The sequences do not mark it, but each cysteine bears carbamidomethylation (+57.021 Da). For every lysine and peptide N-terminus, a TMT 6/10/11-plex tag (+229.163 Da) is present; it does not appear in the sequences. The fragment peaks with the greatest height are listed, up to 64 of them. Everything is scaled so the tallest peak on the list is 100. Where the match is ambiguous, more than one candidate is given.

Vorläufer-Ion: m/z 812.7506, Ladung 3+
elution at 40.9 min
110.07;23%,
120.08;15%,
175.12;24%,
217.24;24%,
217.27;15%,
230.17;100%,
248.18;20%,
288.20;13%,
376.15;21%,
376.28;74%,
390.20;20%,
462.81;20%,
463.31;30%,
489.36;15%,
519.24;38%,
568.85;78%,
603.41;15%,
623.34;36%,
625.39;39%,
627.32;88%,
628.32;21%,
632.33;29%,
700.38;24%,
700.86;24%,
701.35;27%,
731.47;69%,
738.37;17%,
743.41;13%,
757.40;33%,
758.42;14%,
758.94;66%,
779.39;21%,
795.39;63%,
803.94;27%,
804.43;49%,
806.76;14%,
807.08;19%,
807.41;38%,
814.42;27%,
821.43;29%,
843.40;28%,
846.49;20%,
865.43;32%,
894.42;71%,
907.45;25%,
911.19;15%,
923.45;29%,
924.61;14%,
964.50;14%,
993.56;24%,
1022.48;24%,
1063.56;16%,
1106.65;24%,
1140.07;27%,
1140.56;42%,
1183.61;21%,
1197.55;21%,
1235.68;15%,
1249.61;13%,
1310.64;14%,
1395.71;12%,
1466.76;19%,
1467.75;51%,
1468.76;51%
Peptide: YYRPTEVDFLQGDCSK
Conf.: 0.99
Competing matches: nothing close
PTMs: only the fixed ones | Molecular formula: C103[13C]8H168N24[15N]2O33S | Theoretical neutral mass: 2435.2197 Da | Precursor error: +4.2 ppm | Intensity explained: 35% | Backbone bonds with an ion: 9 of 15 | Source protein: GDP-mannose 4,6 dehydratase (Gmds, F7FFK9) | Location: 323-338 | Measured neutral mass: 2435.230 Da | Stretches of unproven order: Y2-D8
Peaks accounted for: 120.08 (immonium F), 230.17 (whole tag), 376.28 (y1), 463.31 (y2), 623.34 (y3), 627.32 (b8 2+), 700.86 (b9 2+), 738.37 (y4), 757.40 (b10 2+), 795.39 (y5), 806.76 (parent-H2O 3+), 807.08 (parent-NH3 3+), 807.41 (parent-NH3 3+ iso1), 821.43 (b11 2+), 907.45 (b13 2+), 923.45 (y6), 1022.48 (y15 2+), 1183.61 (y8)
Likely interfering peptide: CELFDQNLK (2+, m/z 812.94): 489.36 (y2), 519.24 (b2), 603.41 (y3), 632.33 (b3), 731.47 (y4), 846.49 (y5), 894.42 (b5), 993.56 (y6), 1106.65 (y7), 1235.68 (y8), 1249.61 (b8)

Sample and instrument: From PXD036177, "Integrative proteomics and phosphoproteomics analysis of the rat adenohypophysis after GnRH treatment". Derived from Rattus norvegicus. Experimental condition: material: adenohypophysis; multiplexed conditions: negative control and GnRH (gonadorelin) treated. Protein digestion was performed with trypsin. Measured on Q Exactive HF (HCD).